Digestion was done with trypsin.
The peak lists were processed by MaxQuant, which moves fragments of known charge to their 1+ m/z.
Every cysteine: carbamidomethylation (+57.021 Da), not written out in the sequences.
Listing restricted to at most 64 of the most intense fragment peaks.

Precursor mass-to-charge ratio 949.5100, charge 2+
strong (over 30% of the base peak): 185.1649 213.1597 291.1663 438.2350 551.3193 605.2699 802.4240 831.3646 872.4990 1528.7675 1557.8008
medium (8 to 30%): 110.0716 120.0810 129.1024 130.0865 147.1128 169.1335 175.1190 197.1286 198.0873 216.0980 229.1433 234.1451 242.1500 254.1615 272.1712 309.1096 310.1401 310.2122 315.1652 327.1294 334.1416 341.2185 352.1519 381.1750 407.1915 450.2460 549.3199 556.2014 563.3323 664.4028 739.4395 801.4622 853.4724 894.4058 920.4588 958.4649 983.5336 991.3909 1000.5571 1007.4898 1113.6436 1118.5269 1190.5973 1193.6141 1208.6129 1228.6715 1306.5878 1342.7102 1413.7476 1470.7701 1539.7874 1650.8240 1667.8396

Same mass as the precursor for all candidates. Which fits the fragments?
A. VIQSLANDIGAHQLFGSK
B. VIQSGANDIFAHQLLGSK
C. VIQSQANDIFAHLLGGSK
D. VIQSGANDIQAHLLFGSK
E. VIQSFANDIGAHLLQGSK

VIQSGANDIQAHLLFGSK, listed as D. Matched fragment ions of the b and y series: 9 for A, 13 for B, 8 for C, 17 for D and 8 for E.

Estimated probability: 99%
Peak assignments: 110.07 Imm-H; 120.08 Imm-F; 129.10 y1-H2O; 130.09 y1-NH3; 147.11 y1; 185.16 a2; 198.09 internal QS-H2O; 213.16 b2; 216.10 internal QS; 234.15 y2; 242.15 internal IQ; 291.17 y3; 341.22 b3; 438.24 y4; 450.25 internal IQAH; 551.32 y5; 664.40 y6; 801.46 y7; 872.50 y8; 983.53 y9-NH3; 1000.56 y9; 1113.64 y10; 1228.67 y11; 1342.71 y12; 1413.75 y13; 1470.77 y14; 1539.79 y15-H2O; 1557.80 y15; 1667.84 y16-H2O